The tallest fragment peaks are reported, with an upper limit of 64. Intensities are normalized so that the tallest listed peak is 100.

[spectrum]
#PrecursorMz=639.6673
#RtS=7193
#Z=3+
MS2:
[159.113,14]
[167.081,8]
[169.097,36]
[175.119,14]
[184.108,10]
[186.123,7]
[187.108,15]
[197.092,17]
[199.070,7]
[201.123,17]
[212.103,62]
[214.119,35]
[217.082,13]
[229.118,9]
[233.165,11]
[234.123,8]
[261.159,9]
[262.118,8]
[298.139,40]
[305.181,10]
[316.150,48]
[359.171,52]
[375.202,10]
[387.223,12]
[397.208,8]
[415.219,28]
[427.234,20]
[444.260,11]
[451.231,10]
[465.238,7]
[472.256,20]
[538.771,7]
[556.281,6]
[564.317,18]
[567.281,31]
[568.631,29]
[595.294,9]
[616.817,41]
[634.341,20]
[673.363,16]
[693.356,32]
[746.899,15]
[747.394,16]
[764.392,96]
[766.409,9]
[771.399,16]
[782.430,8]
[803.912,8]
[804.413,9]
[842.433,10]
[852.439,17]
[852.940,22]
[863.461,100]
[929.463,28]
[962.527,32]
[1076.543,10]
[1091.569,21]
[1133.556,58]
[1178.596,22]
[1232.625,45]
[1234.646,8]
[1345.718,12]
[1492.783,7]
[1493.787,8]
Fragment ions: 186.123 [a2], 197.092 [b2-NH3], 201.123 [y2-NH3], 214.119 [b2], 305.181 [y3], 359.171 [internal-PNF], 375.202 [internal-NFI], 465.238 [y9++], 472.256 [internal-PNFI], 538.771 [y10++], 567.281 [y11++], 568.631 [y16+++], 616.817 [y12++], 634.341 [y6], 673.363 [y13++], 746.899 [y14++], 771.399 [y7], 803.912 [y15++], 804.413 [y15++ M+1], 842.433 [y8], 852.439 [y16++], 852.940 [y16++ M+1], 929.463 [y9], 1076.543 [y10], 1133.556 [y11], 1232.625 [y12], 1345.718 [y13], 1492.783 [y14], 1493.787 [y14 M+1]
Match: VNPNFIVGFSAHSLESAK (almost certain)
Chemical formula: C87H133N23O26
Backbone bonds with an ion: 12 of 17
Species: Aquifex aeolicus
Precursor neutral mass: 1915.980 Da
Probable second peptide in the scan: VSEVVAEIFER/2 at m/z 639.34, with 175.119 [y1], 187.108 [b2], 316.150 [b3], 415.219 [b4], 451.231 [y3], 564.317 [y4], 693.356 [y5], 764.392 [y6], 863.461 [y7], 962.527 [y8], 1091.569 [y9]

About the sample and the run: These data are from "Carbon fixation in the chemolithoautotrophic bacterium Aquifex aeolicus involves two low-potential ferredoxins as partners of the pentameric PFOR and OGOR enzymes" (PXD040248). Origin (species): Aquifex aeolicus. Experimental condition: strain: VF5; material: cells; medium: SME mineral medium with H2/CO2 and thiosulfate; time: late exponential phase; extract: soluble fraction. Enzymatic digestion was performed using trypsin. The instrument in this experiment was Q Exactive; ions were fragmented by HCD.